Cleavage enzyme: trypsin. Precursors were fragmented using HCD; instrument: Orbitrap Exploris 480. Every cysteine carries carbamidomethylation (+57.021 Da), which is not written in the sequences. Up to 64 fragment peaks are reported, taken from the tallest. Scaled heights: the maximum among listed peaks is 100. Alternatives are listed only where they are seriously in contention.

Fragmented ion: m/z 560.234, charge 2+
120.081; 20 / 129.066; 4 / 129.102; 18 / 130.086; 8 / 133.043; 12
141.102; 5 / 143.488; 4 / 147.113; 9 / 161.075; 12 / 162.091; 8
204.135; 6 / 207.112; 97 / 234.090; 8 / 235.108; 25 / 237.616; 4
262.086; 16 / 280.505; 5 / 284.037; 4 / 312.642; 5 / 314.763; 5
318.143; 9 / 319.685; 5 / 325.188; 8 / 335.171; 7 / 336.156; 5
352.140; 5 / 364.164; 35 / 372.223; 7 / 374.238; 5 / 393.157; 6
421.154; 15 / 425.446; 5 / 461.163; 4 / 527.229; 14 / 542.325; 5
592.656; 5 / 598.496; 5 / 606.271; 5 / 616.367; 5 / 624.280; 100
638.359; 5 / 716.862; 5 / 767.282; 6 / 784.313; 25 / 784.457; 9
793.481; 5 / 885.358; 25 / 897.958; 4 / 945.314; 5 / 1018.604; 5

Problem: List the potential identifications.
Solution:
1. SFTCPYCGK (confident, 99%)

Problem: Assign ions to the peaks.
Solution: imm(F) (120.081), y1-H2O (129.102), y1-NH3 (130.086), imm(C(cam)) (133.043), y1 (147.113), y2 (204.135), a2 (207.112), internal-TC-CO (234.090), b2 (235.108), internal-TC (262.086), y5^2+ (312.642), b3-H2O (318.143), b3 (336.156), y3 (364.164), internal-CPY (421.154), y4 (527.229), y5 (624.280), y6-NH3 (767.282), y6 (784.313), y7 (885.358)

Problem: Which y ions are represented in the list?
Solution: y1, y2, y3, y4, y5, y6 and y7.

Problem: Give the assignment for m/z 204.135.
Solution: For m/z 204.135, the assignment is y2: the last 2 residues (GK), charge 1+.

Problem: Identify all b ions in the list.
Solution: b2 and b3.